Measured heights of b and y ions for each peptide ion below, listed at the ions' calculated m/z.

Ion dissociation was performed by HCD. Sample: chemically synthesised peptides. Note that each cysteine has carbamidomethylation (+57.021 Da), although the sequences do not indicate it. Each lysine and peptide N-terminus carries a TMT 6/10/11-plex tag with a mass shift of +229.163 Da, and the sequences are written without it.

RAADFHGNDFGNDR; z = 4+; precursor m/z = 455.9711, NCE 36
322.190	100 [b4^2]
461.210	51 [y4]
395.724	37 [b5^2]
405.202	29 [b9^3]
608.279	25 [y5]
175.119	23 [y1]
309.838	20 [b6^3]
366.860	16 [b8^3]
607.299	13 [b9^2]
643.372	13 [b4]
464.254	12 [b6^2]
723.306	10 [y6]
328.845	9 [b7^3]
492.764	9 [b7^2]
404.189	8 [y3]
549.786	8 [b8^2]
790.441	6 [b5]
894.370	5 [y8]
290.146	4 [y2]
837.349	4 [y7]
193.639	3 [b1^2]
264.676	1 [b3^2]
304.643	1 [y5^2]

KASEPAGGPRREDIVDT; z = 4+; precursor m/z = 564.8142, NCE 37
437.774	100 [b4^2]
120.066	23 [y1]
235.092	23 [y2]
294.218	16 [b1^2]
691.855	13 [y13^2]
329.736	10 [b2^2]
373.252	10 [b3^2]
521.818	10 [b6^2]
604.004	10 [b13^3]
486.300	6 [b5^2]
550.329	6 [b7^2]
522.647	3 [b11^3]
578.840	3 [b8^2]
835.411	3 [y16^2]

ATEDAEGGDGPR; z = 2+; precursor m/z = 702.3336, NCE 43
329.193	100 [y3]
646.325	30 [b4]
175.119	18 [y1]
758.343	16 [y8]
301.207	15 [b1]
558.263	12 [y6]
717.362	9 [b5]
1075.474	9 [b9]
531.298	7 [b3]
846.404	7 [b6]
402.255	6 [b2]
272.172	5 [y2]
873.370	4 [y9]
960.447	3 [b8]
1103.460	3 [y11]
903.426	2 [b7]
1132.496	2 [b10]
687.306	1 [y7]
1002.412	1 [y10]

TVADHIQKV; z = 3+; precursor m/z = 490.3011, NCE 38
616.350	100 [b4]
603.403	45 [y3]
377.208	37 [b5^2]
475.344	26 [y2]
716.487	14 [y4]
753.409	13 [b5]
501.323	8 [b3]
430.286	7 [b2]
331.218	5 [b1]
427.276	3 [y5^2]
433.750	3 [b6^2]
497.780	3 [b7^2]

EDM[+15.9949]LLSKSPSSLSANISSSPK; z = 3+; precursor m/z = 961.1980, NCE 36
473.328	100 [y2]
734.425	76 [y5]
961.021	51 [b14^2]
474.240	46 [b2]
1018.043	46 [b15^2]
1119.621	32 [y9]
647.393	30 [y4]
560.361	27 [y3]
689.886	22 [b8^2]
847.509	22 [y6]
1074.617	22 [y17^2]
376.276	19 [y1]
925.503	19 [b13^2]
1032.589	19 [y8]
1503.822	19 [y13]
359.213	14 [b1]
646.370	14 [b7^2]
825.445	14 [b11^2]
881.987	14 [b12^2]
974.559	11 [y15^2]
1232.705	11 [y10]
781.929	8 [b10^2]
1131.159	8 [y18^2]
1204.677	8 [y19^2]
1205.133	8 [b19^2]
1319.737	8 [y11]
1590.854	8 [y14]
621.275	5 [b3]
1118.101	5 [b17^2]
1378.765	5 [b8]
752.414	3 [y13^2]
1161.617	3 [b18^2]
1253.659	3 [b20^2]
1262.191	3 [y20^2]
1406.769	3 [y12]

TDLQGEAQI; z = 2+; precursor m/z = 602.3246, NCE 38
873.452	100 [b6]
446.245	82 [b2]
559.329	79 [b3]
687.387	78 [b4]
744.409	74 [b5]
944.489	24 [b7]
260.160	10 [y2]
331.218	10 [b1]
132.102	9 [y1]
1072.547	7 [b8]

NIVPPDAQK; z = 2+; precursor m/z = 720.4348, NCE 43
344.213	100 [b1]
457.297	55 [b2]
575.371	18 [y3]
376.276	17 [y1]
556.366	15 [b3]
884.504	14 [y6]
787.451	9 [y5]
504.334	6 [y2]
690.398	4 [y4]
394.229	2 [y5^2]
442.756	2 [y6^2]

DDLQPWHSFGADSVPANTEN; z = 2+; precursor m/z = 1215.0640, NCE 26
645.284	100 [y6]
701.367	23 [b4]
892.926	14 [b14^2]
1149.037	11 [b19^2]
460.224	10 [b2]
1121.558	9 [b7]
1033.992	8 [b17^2]
976.971	6 [b16^2]
799.875	5 [b12^2]
843.391	5 [b13^2]
984.499	5 [b6]
1084.516	5 [b18^2]
345.197	4 [b1]
744.352	4 [y7]
831.384	4 [y8]
1784.844	4 [b14]
477.194	3 [y4]
573.308	3 [b3]
1208.590	3 [b8]
941.452	2 [b15^2]
1355.658	2 [b9]
1598.744	2 [b12]
742.362	1 [b11^2]
798.419	1 [b5]
1074.470	1 [y11]
1221.538	1 [y12]
1308.570	1 [y13]
1445.629	1 [y14]
1483.717	1 [b11]

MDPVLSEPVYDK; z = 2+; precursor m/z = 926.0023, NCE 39
476.238	100 [b2]
376.276	51 [y1]
850.487	28 [y5]
361.211	17 [b1]
654.366	14 [y3]
672.359	14 [b4]
491.303	9 [y2]
785.443	8 [b5]
1001.518	8 [b7]
1375.767	8 [y10]
1066.562	7 [y7]
573.290	6 [b3]
872.475	6 [b6]
1179.646	4 [y8]
979.530	3 [y6]
753.434	2 [y4]
1197.639	2 [b9]
1098.570	1 [b8]
1475.729	1 [b11]

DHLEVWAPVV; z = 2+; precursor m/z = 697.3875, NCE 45
482.256	100 [b2]
724.383	91 [b4]
345.197	41 [b1]
595.340	39 [b3]
823.451	28 [b5]
314.207	18 [y3]
540.787	16 [b7^2]
217.155	13 [y2]
412.229	10 [b5^2]
505.269	3 [b6^2]
385.245	2 [y4]
1009.530	2 [b6]
1080.568	2 [b7]
589.314	1 [b8^2]

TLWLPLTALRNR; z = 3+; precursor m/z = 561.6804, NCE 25
743.465	100 [b4]
630.381	71 [b3]
175.119	43 [y1]
470.788	43 [y8^2]
754.961	43 [b11^2]
676.912	29 [y11^2]
620.370	14 [y10^2]
730.432	14 [y6]
940.569	14 [y8]

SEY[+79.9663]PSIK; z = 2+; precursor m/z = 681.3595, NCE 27
376.276	100 [y1]
317.202	47 [b1]
446.245	44 [b2]
689.274	44 [b3]
673.445	28 [y4]
916.474	19 [y5]
986.443	18 [b6]
489.360	9 [y2]
1045.517	6 [y6]
576.392	5 [y3]